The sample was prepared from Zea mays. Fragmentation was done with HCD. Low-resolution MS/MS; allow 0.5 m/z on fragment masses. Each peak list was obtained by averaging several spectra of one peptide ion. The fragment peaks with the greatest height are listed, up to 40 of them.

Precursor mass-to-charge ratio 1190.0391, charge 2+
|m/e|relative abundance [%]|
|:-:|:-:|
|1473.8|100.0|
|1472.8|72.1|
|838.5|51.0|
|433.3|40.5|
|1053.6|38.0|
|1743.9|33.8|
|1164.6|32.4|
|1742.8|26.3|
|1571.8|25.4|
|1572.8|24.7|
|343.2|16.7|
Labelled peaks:
ion	m/z
y6	838.5
y8	1053.6
y9-NH3	1164.6
y12	1472.8
y13	1571.8
y13 iso1	1572.8
y15	1742.8
y15 iso1	1743.9
Candidate sequences:
#1 AYC(+57.02)EIGNVGSFQSQWDNLYK	90%
Monoisotopic mass: 2378.0637 Da
Residues the ladder does not order: A1-I5, G6-N7, G9-Q12, S13-Q14, W15-K20